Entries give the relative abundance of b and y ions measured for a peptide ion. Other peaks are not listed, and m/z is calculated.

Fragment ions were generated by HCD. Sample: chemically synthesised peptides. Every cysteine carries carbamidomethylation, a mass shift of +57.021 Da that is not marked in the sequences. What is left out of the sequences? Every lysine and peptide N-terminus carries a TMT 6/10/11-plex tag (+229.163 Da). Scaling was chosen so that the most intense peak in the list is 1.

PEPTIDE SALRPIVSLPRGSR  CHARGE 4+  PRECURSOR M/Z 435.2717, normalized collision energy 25
(175.119 : 0.04) [y1+] (286.667 : 0.02) [y5++]
(317.202 : 0.01) [b1+] (319.172 : 0.05) [y3+]
(329.216 : 0.67) [b4++] (343.209 : 0.01) [y6++]
(361.221 : 0.09) [y10+++] (386.725 : 0.04) [y7++]
(388.239 : 0.13) [b2+] (413.254 : 0.02) [y11+++]
(434.284 : 0.03) [b6++] (436.259 : 0.19) [y8++]
(473.971 : 0.06) [b11+++] (474.628 : 0.03) [y13+++]
(483.819 : 0.08) [b7++] (492.801 : 0.07) [y9++]
(521.989 : 0.04) [b13+++] (527.335 : 0.39) [b8++]
(541.327 : 1.00) [y10++] (583.877 : 0.17) [b9++]

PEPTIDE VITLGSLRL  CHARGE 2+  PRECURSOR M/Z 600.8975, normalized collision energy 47
(132.102 : 0.03) [y1+] (288.203 : 0.19) [y2+]
(329.239 : 1.00) [b1+] (401.287 : 0.06) [y3+]
(442.323 : 0.53) [b2+] (488.319 : 0.03) [y4+]
(535.350 : 0.04) [b8++] (543.370 : 0.71) [b3+]
(545.341 : 0.21) [y5+] (656.454 : 0.19) [b4+]
(658.425 : 0.07) [y6+] (713.476 : 0.48) [b5+]
(759.472 : 0.40) [y7+] (800.508 : 0.25) [b6+]
(872.556 : 0.16) [y8+]

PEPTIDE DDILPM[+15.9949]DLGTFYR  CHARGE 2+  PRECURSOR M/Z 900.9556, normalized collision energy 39
(175.119 : 0.19) [y1+] (338.182 : 0.05) [y2+]
(345.197 : 0.18) [b1+] (460.224 : 1.00) [b2+]
(485.251 : 0.06) [y3+] (573.308 : 0.47) [b3+]
(586.298 : 0.02) [y4+] (643.320 : 0.05) [y5+]
(686.392 : 0.62) [b4+] (756.404 : 0.60) [y6+]
(783.445 : 0.02) [b5+] (871.431 : 0.06) [y7+]
(1045.507 : 0.02) [b7+] (1115.519 : 0.02) [y9+]
(1158.591 : 0.03) [b8+]

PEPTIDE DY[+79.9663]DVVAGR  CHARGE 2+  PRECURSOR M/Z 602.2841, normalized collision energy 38
(175.119 : 0.52) [y1+] (232.140 : 0.27) [y2+]
(303.178 : 0.48) [y3+] (345.197 : 0.21) [b1+]
(402.246 : 0.18) [y4+] (501.314 : 0.81) [y5+]
(588.227 : 0.06) [b2+] (616.341 : 0.06) [y6+]
(703.254 : 1.00) [b3+] (802.322 : 0.72) [b4+]
(859.371 : 0.22) [y7+] (901.391 : 0.41) [b5+]
(972.428 : 0.19) [b6+] (1029.449 : 0.17) [b7+]

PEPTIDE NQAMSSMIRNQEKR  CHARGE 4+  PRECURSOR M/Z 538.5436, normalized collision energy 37
(175.119 : 0.48) [y1+] (266.692 : 0.96) [y2++]
(344.213 : 0.20) [b1+] (395.243 : 0.04) [y4++]
(435.254 : 0.04) [y8+++] (452.264 : 0.12) [y5++]
(464.264 : 0.04) [y9+++] (472.272 : 0.80) [b2+]
(493.275 : 0.08) [y10+++] (532.377 : 0.04) [y2+]
(536.955 : 0.04) [y11+++] (543.309 : 1.00) [b3+]
(560.634 : 0.08) [y12+++] (586.857 : 0.04) [y7++]
(603.320 : 0.16) [y13+++] (624.823 : 0.04) [b9++]
(659.685 : 0.44) [b13+++] (674.349 : 0.24) [b4+]
(681.845 : 0.04) [b10++] (695.893 : 0.12) [y9++]
(739.409 : 0.32) [y10++] (745.874 : 0.08) [b11++]
(761.381 : 0.08) [b5+] (804.929 : 0.20) [y11++]
(810.395 : 0.44) [b12++] (840.448 : 0.20) [y12++]
(848.413 : 0.08) [b6+] (904.477 : 0.12) [y13++]
(979.454 : 0.08) [b7+]

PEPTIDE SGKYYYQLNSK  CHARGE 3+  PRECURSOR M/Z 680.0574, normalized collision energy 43
(317.202 : 0.26) [b1+] (366.244 : 0.20) [b3++]
(374.224 : 0.14) [b2+] (376.276 : 0.62) [y1+]
(447.776 : 0.44) [b4++] (463.308 : 0.72) [y2+]
(529.308 : 0.80) [b5++] (577.351 : 1.00) [y3+]
(610.839 : 0.48) [b6++] (674.869 : 0.50) [b7++]
(690.435 : 0.55) [y4+] (731.482 : 0.14) [b3+]
(788.432 : 0.11) [b9++] (818.493 : 0.25) [y5+]
(894.545 : 0.16) [b4+] (981.557 : 0.16) [y6+]
(1057.608 : 0.13) [b5+] (1144.620 : 0.08) [y7+]

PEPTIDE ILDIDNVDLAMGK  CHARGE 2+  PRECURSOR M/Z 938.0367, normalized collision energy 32
(343.254 : 0.65) [b1+] (376.276 : 0.27) [y1+]
(433.297 : 0.43) [y2+] (456.338 : 0.35) [b2+]
(564.338 : 0.36) [y3+] (571.365 : 1.00) [b3+]
(635.375 : 0.31) [y4+] (684.449 : 0.20) [b4+]
(748.459 : 0.59) [y5+] (799.476 : 0.54) [b5+]
(863.486 : 0.32) [y6+] (913.519 : 0.20) [b6+]
(962.554 : 0.11) [y7+] (1012.588 : 0.19) [b7+]
(1076.597 : 0.43) [y8+] (1127.615 : 0.45) [b8+]
(1191.624 : 0.25) [y9+] (1240.699 : 0.15) [b9+]
(1304.708 : 0.35) [y10+] (1311.736 : 0.16) [b10+]
(1419.735 : 0.19) [y11+] (1442.776 : 0.09) [b11+]
(1499.798 : 0.05) [b12+] (1532.819 : 0.24) [y12+]

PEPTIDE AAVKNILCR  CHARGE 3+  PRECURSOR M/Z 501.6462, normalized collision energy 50
(175.119 : 0.81) [y1+] (301.207 : 0.61) [b1+]
(335.150 : 0.18) [y2+] (372.244 : 1.00) [b2+]
(414.789 : 0.59) [b4++] (448.234 : 0.14) [y3+]
(471.313 : 0.55) [b3+] (471.810 : 0.59) [b5++]
(561.318 : 0.11) [y4+] (675.361 : 0.11) [y5+]
(942.614 : 0.01) [b5+] (1032.619 : 0.01) [y6+]

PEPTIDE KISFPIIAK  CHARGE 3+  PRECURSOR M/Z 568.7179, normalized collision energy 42
(294.218 : 0.24) [b1++] (350.760 : 0.24) [b2++]
(376.276 : 0.44) [y1+] (385.771 : 0.05) [y5++]
(394.276 : 1.00) [b3++] (447.313 : 0.81) [y2+]
(459.305 : 0.03) [y6++] (467.810 : 0.77) [b4++]
(516.336 : 0.26) [b5++] (559.363 : 0.09) [y8++]
(560.397 : 0.75) [y3+] (572.878 : 0.30) [b6++]
(587.428 : 0.19) [b1+] (629.420 : 0.08) [b7++]
(664.939 : 0.02) [b8++] (673.481 : 0.20) [y4+]
(700.512 : 0.09) [b2+] (770.534 : 0.42) [y5+]
(787.544 : 0.14) [b3+] (917.602 : 0.05) [y6+]
(934.613 : 0.14) [b4+] (1004.634 : 0.04) [y7+]
(1117.718 : 0.03) [y8+] (1144.749 : 0.04) [b6+]
(1257.833 : 0.01) [b7+]

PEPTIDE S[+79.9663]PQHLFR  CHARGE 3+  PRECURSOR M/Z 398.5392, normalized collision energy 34
(175.119 : 0.46) [y1+] (286.669 : 0.39) [y4++]
(322.187 : 0.54) [y2+] (380.173 : 0.06) [b4++]
(397.169 : 0.38) [b1+] (399.224 : 0.10) [y6++]
(435.271 : 1.00) [y3+] (436.715 : 0.01) [b5++]
(510.249 : 0.01) [b6++] (572.330 : 0.57) [y4+]
(622.280 : 0.18) [b3+] (700.389 : 0.07) [y5+]

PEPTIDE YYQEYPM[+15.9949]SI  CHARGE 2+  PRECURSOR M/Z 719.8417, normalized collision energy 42
(132.102 : 0.06) [y1+] (219.134 : 0.12) [y2+]
(366.169 : 0.06) [y3+] (393.234 : 0.50) [b1+]
(463.222 : 0.13) [y4+] (556.297 : 0.48) [b2+]
(684.355 : 0.67) [b3+] (813.398 : 1.00) [b4+]
(976.461 : 0.16) [b5+]